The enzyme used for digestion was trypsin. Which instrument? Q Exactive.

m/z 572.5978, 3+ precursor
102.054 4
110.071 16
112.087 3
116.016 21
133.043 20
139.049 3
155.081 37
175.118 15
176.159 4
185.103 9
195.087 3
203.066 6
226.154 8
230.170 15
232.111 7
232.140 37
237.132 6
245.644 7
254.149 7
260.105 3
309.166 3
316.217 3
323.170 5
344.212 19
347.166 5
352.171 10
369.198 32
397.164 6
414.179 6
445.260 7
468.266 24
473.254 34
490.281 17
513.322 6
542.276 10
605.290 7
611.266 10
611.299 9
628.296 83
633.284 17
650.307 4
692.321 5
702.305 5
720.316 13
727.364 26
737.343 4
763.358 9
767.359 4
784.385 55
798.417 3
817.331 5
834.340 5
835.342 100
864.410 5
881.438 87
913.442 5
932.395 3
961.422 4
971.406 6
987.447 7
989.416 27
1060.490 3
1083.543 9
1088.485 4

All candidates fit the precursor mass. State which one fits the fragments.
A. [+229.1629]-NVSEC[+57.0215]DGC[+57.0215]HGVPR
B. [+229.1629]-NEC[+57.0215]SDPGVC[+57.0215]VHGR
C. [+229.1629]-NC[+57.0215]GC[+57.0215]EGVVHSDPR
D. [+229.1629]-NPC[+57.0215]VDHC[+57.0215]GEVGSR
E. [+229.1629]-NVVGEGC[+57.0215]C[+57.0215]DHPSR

Candidate B, [+229.1629]-NEC[+57.0215]SDPGVC[+57.0215]VHGR.

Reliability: 99%
Peak labels: 102.054 (imm(E)), 110.071 (imm(H)), 112.087 (imm(R-NH3)), 133.043 (imm(C(cam))), 155.081 (internal PG), 175.118 (y1), 185.103 (y3++), 195.087 (internal HG), 203.066 (internal SD), 230.170 (tag ion), 232.111 (internal VC[+57.0215]-CO), 232.140 (y2), 237.132 (internal VH), 254.149 (internal PGV), 260.105 (internal VC[+57.0215]), 316.217 (a1), 344.212 (b1), 352.171 (y3-NH3), 369.198 (y3), 397.164 (internal C[+57.0215]VH), 414.179 (internal PGVC[+57.0215]), 445.260 (a2), 468.266 (y4), 473.254 (b2), 605.290 (a3), 611.266 (y5-NH3), 628.296 (y5), 633.284 (b3), 650.307 (internal PGVC[+57.0215]VH), 692.321 (a4), 702.305 (b4-H2O), 720.316 (b4), 727.364 (y6), 767.359 (y7-NH3), 784.385 (y7), 817.331 (b5-H2O), 835.342 (b5), 864.410 (y8-NH3), 881.438 (y8), 932.395 (b6), 961.422 (a7), 971.406 (b7-H2O), 989.416 (b7), 1060.490 (a8), 1088.485 (b8)